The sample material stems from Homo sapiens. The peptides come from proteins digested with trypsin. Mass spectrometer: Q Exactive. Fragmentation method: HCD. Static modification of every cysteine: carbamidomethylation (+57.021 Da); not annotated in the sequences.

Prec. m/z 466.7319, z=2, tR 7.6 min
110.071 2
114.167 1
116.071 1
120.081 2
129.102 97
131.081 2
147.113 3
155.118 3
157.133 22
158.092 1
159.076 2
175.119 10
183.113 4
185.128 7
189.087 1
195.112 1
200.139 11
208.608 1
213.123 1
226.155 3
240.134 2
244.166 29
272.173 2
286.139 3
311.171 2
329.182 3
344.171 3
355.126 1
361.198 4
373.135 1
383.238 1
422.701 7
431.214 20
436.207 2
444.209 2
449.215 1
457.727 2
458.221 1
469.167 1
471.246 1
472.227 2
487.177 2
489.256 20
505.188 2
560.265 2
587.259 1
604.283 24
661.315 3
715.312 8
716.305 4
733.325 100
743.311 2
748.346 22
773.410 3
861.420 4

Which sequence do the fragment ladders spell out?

Precursor: m/z 466.7319; charge: 2+; neutral mass: 931.449 Da.

The y series goes from the C-terminus, and its starting value is water plus a proton (19.018):
y1 175.119: +156.101 = R
y2 361.198: +186.079 = W
y3 489.256: +128.058 = Q
y4 604.283: +115.027 = D
y5 733.325: +129.042 = E
y6 861.420: +128.095 = K
MH+ exceeds the last y ion by 71.04, corresponding to A

Series: b; read from: N-terminus; start: a proton (1.007):
b2 200.139: +199.132 = a gap, perhaps A + K
b3 329.182: +129.043 = E
b4 444.209: +115.027 = D
Taking water and the last b ion from MH+ leaves 470.24 = an unassigned stretch

With a calculated mass of 931.451 Da, AKEDQWR is the matched peptide.

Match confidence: confident, 99%
Fragment annotation: 158.09 -> y1-NH3, 175.12 -> y1, 183.11 -> b2-NH3, 200.14 -> b2, 311.17 -> b3-H2O, 329.18 -> b3, 344.17 -> y2-NH3, 355.13 -> EDQ-H2O internal, 361.20 -> y2, 373.14 -> EDQ internal, 422.70 -> y6-NH3++, 431.21 -> y6++, 444.21 -> b4, 457.73 -> precursor-H2O++, 458.22 -> precursor-NH3++, 471.25 -> y3-H2O, 472.23 -> y3-NH3, 489.26 -> y3, 587.26 -> y4-NH3, 604.28 -> y4, 715.31 -> y5-H2O, 716.31 -> y5-NH3, 733.33 -> y5, 861.42 -> y6